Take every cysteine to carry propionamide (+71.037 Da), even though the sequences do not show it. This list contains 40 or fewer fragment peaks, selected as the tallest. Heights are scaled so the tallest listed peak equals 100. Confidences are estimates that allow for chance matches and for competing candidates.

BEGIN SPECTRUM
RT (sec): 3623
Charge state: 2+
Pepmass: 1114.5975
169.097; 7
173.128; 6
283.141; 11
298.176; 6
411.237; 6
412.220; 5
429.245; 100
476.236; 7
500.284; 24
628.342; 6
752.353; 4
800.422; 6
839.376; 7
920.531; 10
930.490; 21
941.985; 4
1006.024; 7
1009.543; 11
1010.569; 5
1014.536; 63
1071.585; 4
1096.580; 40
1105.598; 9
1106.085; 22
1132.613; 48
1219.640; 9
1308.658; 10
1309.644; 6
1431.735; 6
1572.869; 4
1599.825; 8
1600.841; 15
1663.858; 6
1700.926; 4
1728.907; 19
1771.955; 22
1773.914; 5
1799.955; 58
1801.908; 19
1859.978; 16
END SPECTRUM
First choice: SLPAPVAQRPDSPGGGLQAPGQK
Estimated confidence: 90%
Molecular formula: C96H158N30O31
Precursor mass error: +4.3 ppm
Share of listed intensity explained: 86%
Source protein: Intracellular hyaluronan-binding protein 4 (HABP4, Q5JVS0)
Protein positions: 97-119
Protein's organism: Homo sapiens
Precursor neutral mass: 2227.180 Da
Order not shown by the fragments: S1-L2, P5-V6, A7-R9, P10-D11, P13-L17, P20-K23
Fragment annotation: y4+ = 429.245; y5+ = 500.284; y6+ = 628.342; y11+ = 1009.543; y12+ = 1096.580; y14+ = 1308.658; y17+ = 1663.858; y19+ = 1859.978; y19++ = 930.490; y21++ = 1014.536; b3+ = 298.176; b9+ = 920.531; b11+ = 1132.613; b12+ = 1219.640; b17+ = 1600.841; b18+ = 1728.907; b19+ = 1799.955; y4-H2O+ = 411.237; y4-NH3+ = 412.220; y21-NH3++ = 1006.024; a2+ = 173.128; a19+ = 1771.955; prec-H2O++ = 1105.598; prec-NH3++ = 1106.085; int. PA = 169.097; int. PGQ = 283.141

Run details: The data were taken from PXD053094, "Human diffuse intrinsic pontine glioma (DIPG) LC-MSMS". Species sampled: Homo sapiens. Experimental condition: material: anti-Flag immunoprecipitate from whole-cell lysate; extract: Flag affinity pull-down, SDS-PAGE gel bands. Proteins were cut into peptides with trypsin. Peptides were fragmented with HCD and the spectra were recorded on Q Exactive HF.